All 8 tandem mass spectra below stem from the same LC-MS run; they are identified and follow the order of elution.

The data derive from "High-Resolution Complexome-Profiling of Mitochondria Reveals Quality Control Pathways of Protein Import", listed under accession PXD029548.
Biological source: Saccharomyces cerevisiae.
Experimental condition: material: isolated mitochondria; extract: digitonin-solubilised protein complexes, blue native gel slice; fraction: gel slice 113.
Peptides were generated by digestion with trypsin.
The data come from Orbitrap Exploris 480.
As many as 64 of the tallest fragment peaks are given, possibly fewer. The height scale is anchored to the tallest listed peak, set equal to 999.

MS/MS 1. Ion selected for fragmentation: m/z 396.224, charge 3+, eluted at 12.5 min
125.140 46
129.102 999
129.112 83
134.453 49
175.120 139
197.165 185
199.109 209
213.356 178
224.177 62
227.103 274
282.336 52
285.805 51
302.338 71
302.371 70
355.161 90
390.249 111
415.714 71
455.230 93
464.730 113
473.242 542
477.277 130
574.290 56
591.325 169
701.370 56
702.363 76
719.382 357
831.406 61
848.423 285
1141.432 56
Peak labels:
| m/z | ion |
|---|---|
| 473.24 | y8++ |
| 719.38 | y6 |
| 848.42 | y7 |
| 227.10 | internal PE |
| 199.11 | internal PE-CO |
| 591.33 | y5 |
| 175.12 | y1 |
| 477.28 | y4 |
| 464.73 | y8-NH3++ |
| 390.25 | y3 |
| 355.16 | internal PEQ |
| 129.11 | imm. R |
| 702.36 | y6-NH3 |
| 415.71 | y7-H2O++ |
| 224.18 | b2-H2O |
| 831.41 | y7-NH3 |
| 574.29 | y5-NH3 |
| 701.37 | y6-H2O |
Rank 1: KIPEQNSSKR, probability 99%
Stretches of unproven order: K1-I2, S8-K9

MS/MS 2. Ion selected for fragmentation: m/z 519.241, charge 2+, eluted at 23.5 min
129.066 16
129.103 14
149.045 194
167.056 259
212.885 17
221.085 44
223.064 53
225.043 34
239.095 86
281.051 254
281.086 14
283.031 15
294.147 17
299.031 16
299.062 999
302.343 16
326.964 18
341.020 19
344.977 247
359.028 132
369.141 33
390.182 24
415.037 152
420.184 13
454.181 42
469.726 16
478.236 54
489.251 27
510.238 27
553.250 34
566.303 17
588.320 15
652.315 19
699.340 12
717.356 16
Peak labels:
| m/z | ion |
|---|---|
| 454.18 | y3 |
| 553.25 | y4 |
| 369.14 | b3-NH3 |
| 489.25 | y4-CH4SO |
| 510.24 | p-H2O++ |
| 390.18 | y3-CH4SO |
| 652.32 | y5 |
| 566.30 | b5-H2O |
| 294.15 | y2 |
| 717.36 | y6-CH4SO |
| 588.32 | y5-CH4SO |
| 129.10 | y1-H2O |
Rank 1: QQEVVC[Carbamidomethyl]M[Oxidation]K, probability 90%
Stretches of unproven order: Q1-E3, M7-K8

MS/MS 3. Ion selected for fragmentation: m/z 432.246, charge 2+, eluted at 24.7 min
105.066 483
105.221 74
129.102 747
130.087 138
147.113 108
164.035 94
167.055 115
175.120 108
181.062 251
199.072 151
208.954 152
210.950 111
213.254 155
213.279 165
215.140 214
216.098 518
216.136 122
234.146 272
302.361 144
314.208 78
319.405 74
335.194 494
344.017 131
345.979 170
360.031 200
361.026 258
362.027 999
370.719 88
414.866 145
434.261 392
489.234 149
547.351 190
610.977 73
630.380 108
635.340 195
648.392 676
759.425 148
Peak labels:
| m/z | ion |
|---|---|
| 129.10 | y1-H2O |
| 648.39 | y6 |
| 216.10 | b2 |
| 335.19 | y3 |
| 434.26 | y4 |
| 234.15 | y2 |
| 547.35 | y5 |
| 199.07 | b2-NH3 |
| 759.43 | y7-NH3 |
| 130.09 | y1-NH3 |
| 216.14 | y2-H2O |
| 147.11 | y1 |
| 630.38 | y6-H2O |
| 314.21 | internal TIV |
Rank 1: SQTIVTSK, probability 99%
Stretches of unproven order: S1-Q2

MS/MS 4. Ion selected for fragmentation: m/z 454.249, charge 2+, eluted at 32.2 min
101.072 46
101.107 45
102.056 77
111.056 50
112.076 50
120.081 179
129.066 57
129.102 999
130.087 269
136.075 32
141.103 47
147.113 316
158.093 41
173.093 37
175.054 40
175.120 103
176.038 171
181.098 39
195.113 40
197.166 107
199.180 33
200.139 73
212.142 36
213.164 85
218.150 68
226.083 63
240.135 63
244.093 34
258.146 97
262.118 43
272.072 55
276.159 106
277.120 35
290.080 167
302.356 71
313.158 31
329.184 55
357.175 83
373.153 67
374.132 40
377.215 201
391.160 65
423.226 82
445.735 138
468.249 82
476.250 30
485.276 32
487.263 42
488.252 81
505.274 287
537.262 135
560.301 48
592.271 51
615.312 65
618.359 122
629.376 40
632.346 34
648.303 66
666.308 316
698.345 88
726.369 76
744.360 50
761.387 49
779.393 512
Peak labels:
| m/z | ion |
|---|---|
| 129.10 | y1-H2O |
| 779.39 | y6 |
| 147.11 | y1 |
| 666.31 | y5 |
| 130.09 | y1-NH3 |
| 120.08 | imm. F |
| 445.74 | p-NH3++ |
| 537.26 | y4 |
| 276.16 | y2 |
| 258.15 | y2-H2O |
| 357.18 | internal LEN |
| 468.25 | b4-NH3 |
| 423.23 | y3 |
| 102.06 | imm. E |
| 373.15 | internal ENF-H2O |
| 648.30 | y5-H2O |
| 615.31 | b5-NH3 |
| 391.16 | internal ENF |
| 744.36 | b6-NH3 |
| 761.39 | b6 |
| 101.11 | a1 |
| 632.35 | b5 |
| 485.28 | b4 |
Rank 1: KLENFEK, probability 99%
Stretches of unproven order: none

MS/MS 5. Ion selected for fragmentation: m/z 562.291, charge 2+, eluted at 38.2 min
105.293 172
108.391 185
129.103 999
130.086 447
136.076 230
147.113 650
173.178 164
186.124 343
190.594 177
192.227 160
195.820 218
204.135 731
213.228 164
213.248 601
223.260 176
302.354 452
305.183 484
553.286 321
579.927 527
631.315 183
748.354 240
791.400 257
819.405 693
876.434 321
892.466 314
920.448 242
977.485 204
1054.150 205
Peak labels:
| m/z | ion |
|---|---|
| 129.10 | y1-H2O |
| 204.14 | y2 |
| 819.41 | b7 |
| 147.11 | y1 |
| 305.18 | y3 |
| 130.09 | y1-NH3 |
| 186.12 | y2-H2O |
| 553.29 | p-H2O++ |
| 791.40 | y7-NH3 |
| 920.45 | b8 |
| 748.35 | b6 |
| 977.49 | b9 |
Rank 1: LSDREFATGK, probability 90%
Stretches of unproven order: L1-F6

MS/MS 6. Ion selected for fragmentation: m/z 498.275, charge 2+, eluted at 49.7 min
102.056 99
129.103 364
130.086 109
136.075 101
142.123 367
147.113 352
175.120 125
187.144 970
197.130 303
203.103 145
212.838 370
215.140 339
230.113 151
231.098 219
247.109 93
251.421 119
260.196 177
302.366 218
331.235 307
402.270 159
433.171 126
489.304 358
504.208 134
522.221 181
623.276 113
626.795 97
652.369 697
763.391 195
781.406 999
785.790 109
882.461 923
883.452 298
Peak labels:
| m/z | ion |
|---|---|
| 781.41 | y7 |
| 187.14 | a2 |
| 882.46 | y8 |
| 652.37 | y6 |
| 129.10 | y1-H2O |
| 489.30 | y5 |
| 147.11 | y1 |
| 215.14 | b2 |
| 331.24 | y3 |
| 197.13 | b2-H2O |
| 231.10 | internal TE |
| 260.20 | y2 |
| 402.27 | y4 |
| 230.11 | internal SAA |
| 203.10 | internal TE-CO |
| 130.09 | y1-NH3 |
| 136.08 | imm. Y |
| 102.06 | imm. E |
Rank 1: ITEYSAALK, probability 99%
Stretches of unproven order: none

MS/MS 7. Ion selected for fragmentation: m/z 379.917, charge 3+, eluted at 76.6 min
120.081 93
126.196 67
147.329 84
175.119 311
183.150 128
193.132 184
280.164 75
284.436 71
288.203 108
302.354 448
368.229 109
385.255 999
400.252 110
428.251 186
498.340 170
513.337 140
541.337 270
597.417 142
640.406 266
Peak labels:
| m/z | ion |
|---|---|
| 385.26 | y3 |
| 175.12 | y1 |
| 541.34 | b5 |
| 640.41 | b6 |
| 428.25 | b4 |
| 193.13 | y3++ |
| 498.34 | y4 |
| 597.42 | y5 |
| 513.34 | a5 |
| 368.23 | y3-NH3 |
| 288.20 | y2 |
Rank 1: KGEILVIPIR, probability 99%
Stretches of unproven order: K1-I4

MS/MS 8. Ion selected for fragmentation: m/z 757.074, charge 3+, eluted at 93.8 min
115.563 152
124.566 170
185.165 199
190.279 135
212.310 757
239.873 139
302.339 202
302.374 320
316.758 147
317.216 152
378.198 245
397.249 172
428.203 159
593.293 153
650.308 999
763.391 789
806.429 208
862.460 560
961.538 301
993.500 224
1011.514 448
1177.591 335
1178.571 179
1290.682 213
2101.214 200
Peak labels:
| m/z | ion |
|---|---|
| 650.31 | y7 |
| 763.39 | y8 |
| 862.46 | y9 |
| 1011.51 | b10 |
| 1177.59 | b12-H2O |
| 961.54 | y10 |
| 378.20 | y4 |
| 993.50 | b10-H2O |
| 1290.68 | b13-H2O |
| 593.29 | y6 |
Rank 1: VDSSSAHLTLPSIVVIGSQSSGK, probability 90%
Stretches of unproven order: V1-L10, P11-I13, S18-Q19, S20-K23